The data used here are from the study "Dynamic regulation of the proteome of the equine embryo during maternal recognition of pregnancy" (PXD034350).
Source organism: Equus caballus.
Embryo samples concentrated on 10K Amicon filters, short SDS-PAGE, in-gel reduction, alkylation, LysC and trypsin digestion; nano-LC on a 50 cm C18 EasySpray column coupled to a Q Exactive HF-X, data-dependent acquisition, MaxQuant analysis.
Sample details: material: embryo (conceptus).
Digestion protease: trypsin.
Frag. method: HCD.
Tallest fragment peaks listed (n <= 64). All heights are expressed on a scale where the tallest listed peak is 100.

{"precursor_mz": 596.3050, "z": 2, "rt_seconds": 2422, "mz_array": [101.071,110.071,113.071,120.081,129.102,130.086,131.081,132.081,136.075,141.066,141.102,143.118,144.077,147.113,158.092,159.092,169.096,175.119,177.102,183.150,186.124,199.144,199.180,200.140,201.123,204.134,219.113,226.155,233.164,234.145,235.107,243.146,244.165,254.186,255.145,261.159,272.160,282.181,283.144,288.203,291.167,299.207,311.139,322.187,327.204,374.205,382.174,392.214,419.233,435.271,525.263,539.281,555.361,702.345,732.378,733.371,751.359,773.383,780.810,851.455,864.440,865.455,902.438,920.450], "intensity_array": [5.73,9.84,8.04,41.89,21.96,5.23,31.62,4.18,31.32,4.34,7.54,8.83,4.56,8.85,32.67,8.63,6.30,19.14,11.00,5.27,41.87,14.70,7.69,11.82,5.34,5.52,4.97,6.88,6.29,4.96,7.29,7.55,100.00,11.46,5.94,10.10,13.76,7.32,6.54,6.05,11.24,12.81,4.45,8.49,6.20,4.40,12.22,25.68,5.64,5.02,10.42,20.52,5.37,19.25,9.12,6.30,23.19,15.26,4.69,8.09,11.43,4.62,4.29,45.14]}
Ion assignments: 147.113: y1 | 234.145: y2 | 291.167: y3 | 392.214: y4 | 539.281: y5 | 702.345: y6 | 773.383: y7 | 920.450: y8 | 272.160: b2 | 419.233: b3 | 129.102: y1-H2O | 130.086: y1-NH3 | 374.205: y4-H2O | 902.438: y8-H2O | 131.081: a1 | 244.165: a2 | 219.113: FA internal | 233.164: IF-CO internal | 235.107: AY internal | 261.159: IF internal | 283.144: YF-CO internal | 311.139: YF internal | 382.174: FAY internal | 120.081: imm F | 136.075: imm Y
Peptide: [Carbamidomethyl]-TIFAYFTGSK [low, 60%]